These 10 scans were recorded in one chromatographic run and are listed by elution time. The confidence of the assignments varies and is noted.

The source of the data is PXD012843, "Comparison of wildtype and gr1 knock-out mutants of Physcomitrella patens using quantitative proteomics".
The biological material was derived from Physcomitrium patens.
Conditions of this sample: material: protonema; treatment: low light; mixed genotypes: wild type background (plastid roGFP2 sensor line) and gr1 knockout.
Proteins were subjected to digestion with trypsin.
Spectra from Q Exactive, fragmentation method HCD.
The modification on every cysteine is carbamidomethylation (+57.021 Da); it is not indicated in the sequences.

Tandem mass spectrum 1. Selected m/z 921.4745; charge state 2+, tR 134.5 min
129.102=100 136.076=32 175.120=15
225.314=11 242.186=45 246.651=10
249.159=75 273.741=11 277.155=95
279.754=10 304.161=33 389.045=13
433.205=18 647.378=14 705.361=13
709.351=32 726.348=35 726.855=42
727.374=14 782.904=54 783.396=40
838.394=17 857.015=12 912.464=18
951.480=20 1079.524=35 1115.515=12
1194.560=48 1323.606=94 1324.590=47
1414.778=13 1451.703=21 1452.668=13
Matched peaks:
b2+: 277.155
y10+: 1323.606
a2+: 249.159
y12++: 782.904
y9+: 1194.560
int. LK: 242.186
y11++ iso1: 726.855
y11++: 726.348
y2+: 304.161
immonium Y: 136.076
y5+: 709.351
y11+: 1451.703
y7+: 951.480
p-NH3++: 912.464
y3+: 433.205
y6+: 838.394
y1+: 175.120
b5+: 647.378
Likeliest peptide: LYLKEDQLEYLEER isolated at M+1 (0.99)

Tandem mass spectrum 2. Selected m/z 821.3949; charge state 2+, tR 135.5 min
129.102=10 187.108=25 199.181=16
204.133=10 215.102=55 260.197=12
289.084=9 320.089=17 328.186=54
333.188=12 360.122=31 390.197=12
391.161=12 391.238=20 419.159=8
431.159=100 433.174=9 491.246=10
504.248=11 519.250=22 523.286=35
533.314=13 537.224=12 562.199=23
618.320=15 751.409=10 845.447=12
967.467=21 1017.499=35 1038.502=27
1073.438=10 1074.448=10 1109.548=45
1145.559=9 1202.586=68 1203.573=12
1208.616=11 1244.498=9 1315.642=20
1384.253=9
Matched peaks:
y11+: 1109.548
y10+: 1038.502
y2-NH3+: 187.108
y9+: 967.467
int. GM(+15.99)D: 320.089
y4+: 390.197
y12+: 1208.616
y1-H2O+: 129.102
y5+: 491.246
y2+: 204.133
y7+: 751.409
b4+: 433.174
int. GM(+15.99)DV: 419.159
Likeliest peptide: IGM(+15.99)DVAASEFLTADGK isolated at M+1 (0.99)

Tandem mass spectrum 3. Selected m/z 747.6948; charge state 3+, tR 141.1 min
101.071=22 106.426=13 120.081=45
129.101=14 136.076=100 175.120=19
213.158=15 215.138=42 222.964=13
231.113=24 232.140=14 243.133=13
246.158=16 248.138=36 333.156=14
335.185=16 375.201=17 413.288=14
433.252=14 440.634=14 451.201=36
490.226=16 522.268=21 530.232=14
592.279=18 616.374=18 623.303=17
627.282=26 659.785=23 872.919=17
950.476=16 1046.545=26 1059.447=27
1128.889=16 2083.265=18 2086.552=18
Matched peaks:
immonium Y: 136.076
immonium F: 120.081
int. LT: 215.138
a2+: 248.138
y9+: 1059.447
y5+: 627.282
y12++: 659.785
a1+: 101.071
y1+: 175.120
b5-NH3+: 592.279
y16++: 872.919
y3+: 375.201
y2+: 246.158
y4+: 490.226
int. IV: 213.158
b3+: 333.156
y9++: 530.232
Likeliest peptide: QFGYIVLTTSAGIM(+15.99)DHDEAR isolated at M+1 (0.90)

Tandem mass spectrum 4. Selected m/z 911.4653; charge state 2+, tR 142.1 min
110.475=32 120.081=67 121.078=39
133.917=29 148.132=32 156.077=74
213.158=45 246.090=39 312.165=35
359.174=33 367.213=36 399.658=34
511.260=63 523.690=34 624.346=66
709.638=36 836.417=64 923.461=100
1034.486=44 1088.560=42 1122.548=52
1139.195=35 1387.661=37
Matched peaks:
y9+: 923.461
y1+: 156.077
y6+: 624.346
y8+: 836.417
y5+: 511.260
y11+: 1122.548
b2+: 213.158
y10-NH3+: 1034.486
int. MN: 246.090
y3+: 312.165
int. LMN: 359.174
Likeliest peptide: VLMNLEAQSPDIAQGVH (0.99)

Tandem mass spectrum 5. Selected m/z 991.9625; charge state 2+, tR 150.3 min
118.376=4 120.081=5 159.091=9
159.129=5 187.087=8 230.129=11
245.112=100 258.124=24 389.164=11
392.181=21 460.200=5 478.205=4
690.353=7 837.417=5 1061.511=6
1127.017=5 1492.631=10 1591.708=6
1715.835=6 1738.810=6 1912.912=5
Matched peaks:
y2+: 245.112
b2+: 258.124
y3+: 392.181
b3+: 389.164
a2+: 230.129
immonium W: 159.091
int. PHENLV: 690.353
b14+: 1591.708
b15+: 1738.810
b4+: 460.200
immonium F: 120.081
int. DQPH: 478.205
Likeliest peptide: AWMAAQDQPHENLVFPE (0.90)

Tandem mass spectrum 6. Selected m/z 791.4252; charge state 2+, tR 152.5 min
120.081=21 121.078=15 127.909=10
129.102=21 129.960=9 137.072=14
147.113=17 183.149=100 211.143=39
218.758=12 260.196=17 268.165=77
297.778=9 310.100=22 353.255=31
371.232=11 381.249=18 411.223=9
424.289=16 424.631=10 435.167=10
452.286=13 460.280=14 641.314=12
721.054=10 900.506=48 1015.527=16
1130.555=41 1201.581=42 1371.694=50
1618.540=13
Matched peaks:
a2+: 183.149
b3+: 268.165
y13+: 1371.694
y8+: 900.506
y11+: 1201.581
y10+: 1130.555
b2+: 211.143
a4+: 353.255
y1-H2O+: 129.102
b4+: 381.249
y1+: 147.113
y2+: 260.196
a5+: 424.289
y9+: 1015.527
y4+: 460.280
b5+: 452.286
int. PETLAE: 641.314
y3-H2O+: 371.232
Likeliest peptide: PLGLADDPETLAELK (0.99)

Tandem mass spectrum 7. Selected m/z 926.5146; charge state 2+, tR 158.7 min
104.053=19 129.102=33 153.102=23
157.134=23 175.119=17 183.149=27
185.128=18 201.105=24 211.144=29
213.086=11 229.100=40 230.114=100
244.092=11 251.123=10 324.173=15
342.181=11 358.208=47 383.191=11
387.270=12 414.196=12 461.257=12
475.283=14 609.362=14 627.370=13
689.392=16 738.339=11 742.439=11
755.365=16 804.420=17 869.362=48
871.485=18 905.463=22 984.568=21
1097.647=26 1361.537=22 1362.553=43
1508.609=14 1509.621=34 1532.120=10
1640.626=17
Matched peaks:
y2+: 230.114
y3+: 358.208
y10+: 1097.647
a2+: 157.134
y9+: 984.568
y8+: 871.485
b2+: 185.128
b7+: 755.365
b4+: 414.196
y7+: 742.439
b7-NH3+: 738.339
y2-NH3+: 213.086
Likeliest peptide: ALNDQNVLLEGTLLKPN (0.99)

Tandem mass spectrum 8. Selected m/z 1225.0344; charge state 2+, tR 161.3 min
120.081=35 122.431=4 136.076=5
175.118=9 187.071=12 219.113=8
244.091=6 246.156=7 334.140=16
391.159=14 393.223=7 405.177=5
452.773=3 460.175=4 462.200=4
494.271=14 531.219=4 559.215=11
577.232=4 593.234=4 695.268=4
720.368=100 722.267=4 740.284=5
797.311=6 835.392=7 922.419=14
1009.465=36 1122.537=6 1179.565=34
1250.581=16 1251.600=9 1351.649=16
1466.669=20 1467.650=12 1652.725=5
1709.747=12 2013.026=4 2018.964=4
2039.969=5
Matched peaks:
y6+: 720.368
y9+: 1009.465
immonium F: 120.081
y11+: 1179.565
y14+: 1466.669
b3+: 334.140
y12+: 1250.581
y13+: 1351.649
y8+: 922.419
y4+: 494.271
int. FAGD: 391.159
y16+: 1709.747
b2+: 187.071
b6-H2O+: 559.215
y1+: 175.118
int. FA: 219.113
y3+: 393.223
y2+: 246.156
y7+: 835.392
y10+: 1122.537
b8+: 797.311
int. AGD: 244.091
y15+: 1652.725
b4+: 405.177
b7+: 740.284
immonium Y: 136.076
b6+: 577.232
b5+: 462.200
b7-H2O+: 722.267
Likeliest peptide: GEFAGDYGWDTAGLSSDPETFAR (0.99)

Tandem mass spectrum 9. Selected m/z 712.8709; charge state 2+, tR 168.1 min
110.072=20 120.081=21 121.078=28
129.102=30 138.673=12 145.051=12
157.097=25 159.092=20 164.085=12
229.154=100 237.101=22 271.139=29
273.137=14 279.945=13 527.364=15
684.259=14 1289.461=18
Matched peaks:
y2+: 229.154
a2+: 129.102
b3+: 271.139
b2+: 157.097
immonium F: 120.081
immonium H: 110.072
immonium W: 159.092
Likeliest peptide: GVNWASFHPSLPL (0.55); anything else (0.45)

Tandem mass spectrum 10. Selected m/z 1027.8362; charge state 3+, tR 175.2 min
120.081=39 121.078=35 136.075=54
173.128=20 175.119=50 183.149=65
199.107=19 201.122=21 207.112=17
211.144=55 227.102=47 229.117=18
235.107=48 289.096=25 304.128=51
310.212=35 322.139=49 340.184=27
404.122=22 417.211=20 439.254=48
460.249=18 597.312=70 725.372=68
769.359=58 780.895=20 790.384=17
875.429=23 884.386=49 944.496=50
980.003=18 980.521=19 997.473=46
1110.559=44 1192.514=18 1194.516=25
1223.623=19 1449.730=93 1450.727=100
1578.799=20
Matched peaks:
y27-H2O++: 1450.727
y13+: 1449.730
y5+: 597.312
y13++: 725.372
int. PI-CO: 183.149
y7+: 769.359
int. PI: 211.144
immonium Y: 136.075
b3-H2O+: 304.128
y17++: 944.496
y1+: 175.119
y8+: 884.386
b3+: 322.139
b2+: 235.107
int. PIVE: 439.254
int. EP: 227.102
y9+: 997.473
y10+: 1110.559
int. PIV: 310.212
int. PEI: 340.184
b11+: 1194.516
int. CQ: 289.096
int. CQD: 404.122
int. SI: 201.122
y14+: 1578.799
y14-H2O++: 780.895
b4-H2O+: 417.211
int. SI-CO: 173.128
y11+: 1223.623
int. EP-CO: 199.107
y18++: 980.003
int. VE: 229.117
y4+: 460.249
a2+: 207.112
Likeliest peptide: YASICQDN(+0.98)GLAPIVEPEILLDGDHGIDR (0.80); YASICQ(+0.98)DNGLAPIVEPEILLDGDHGIDR (0.05)
Localization is not certain.